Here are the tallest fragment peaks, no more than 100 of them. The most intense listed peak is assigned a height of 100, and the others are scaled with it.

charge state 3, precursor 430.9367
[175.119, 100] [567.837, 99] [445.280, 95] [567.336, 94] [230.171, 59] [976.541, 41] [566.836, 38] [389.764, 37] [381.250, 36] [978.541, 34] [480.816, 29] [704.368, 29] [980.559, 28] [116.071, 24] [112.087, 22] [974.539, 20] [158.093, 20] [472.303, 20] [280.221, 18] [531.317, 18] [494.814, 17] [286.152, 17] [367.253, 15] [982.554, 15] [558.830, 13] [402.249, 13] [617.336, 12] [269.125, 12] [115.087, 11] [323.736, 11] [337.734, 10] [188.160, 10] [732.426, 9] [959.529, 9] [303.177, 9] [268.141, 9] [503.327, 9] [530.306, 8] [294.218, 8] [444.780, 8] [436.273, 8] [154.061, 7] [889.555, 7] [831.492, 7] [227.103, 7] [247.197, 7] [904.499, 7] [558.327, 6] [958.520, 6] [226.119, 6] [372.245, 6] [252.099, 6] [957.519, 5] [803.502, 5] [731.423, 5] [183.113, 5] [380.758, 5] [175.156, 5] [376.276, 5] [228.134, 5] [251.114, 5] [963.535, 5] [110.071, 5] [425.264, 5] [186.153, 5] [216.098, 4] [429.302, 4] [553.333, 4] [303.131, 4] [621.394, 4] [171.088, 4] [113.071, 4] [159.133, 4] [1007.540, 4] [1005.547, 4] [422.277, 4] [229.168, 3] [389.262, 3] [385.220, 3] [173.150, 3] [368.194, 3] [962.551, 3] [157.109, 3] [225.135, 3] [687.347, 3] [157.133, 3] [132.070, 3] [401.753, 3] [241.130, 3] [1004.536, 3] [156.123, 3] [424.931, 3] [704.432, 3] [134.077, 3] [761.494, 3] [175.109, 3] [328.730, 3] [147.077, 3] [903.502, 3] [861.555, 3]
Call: (+229.16)-K(+229.16)SSQNLR (confidence 95%)
Modified residues: a TMT 6/10/11-plex tag on the N-terminus and a TMT 6/10/11-plex tag on K1; Molecular formula: C49[13C]8H101N15[15N]2O16; Calculated mass: 1289.7821 Da; Precursor mass error: +4.8 ppm; Cleavages seen: 5 of 6; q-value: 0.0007; Protein: Rab-like protein 3 (RABL3, Q5HYI8); Protein's organism: Homo sapiens; Order not shown by the fragments: N5-L6
Annotation:
175.119: y1
402.249: y3
530.306: y4
617.336: y5
704.368: y6
294.218: b1(2+)
337.734: b2(2+)
761.494: b3
381.250: b3(2+)
889.555: b4
445.280: b4(2+)
157.109: y1-H2O
158.093: y1-NH3
385.220: y3-NH3
687.347: y6-NH3
328.730: b2-H2O(2+)
372.245: b3-H2O(2+)
436.273: b4-H2O(2+)
861.555: a4
424.931: prec-H2O(3+)
425.264: prec-NH3(3+)
303.131: SSQ internal
112.087: imm R-NH3
230.171: intact tag

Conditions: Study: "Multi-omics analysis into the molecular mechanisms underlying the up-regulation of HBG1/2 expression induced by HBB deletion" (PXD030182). Material from Homo sapiens was analysed. Conditions of this sample: strain: HUDEP2; material: cells; mixed conditions: wild type and HBB knockout. Digested with trypsin. How were the spectra acquired? On LTQ Orbitrap, using HCD.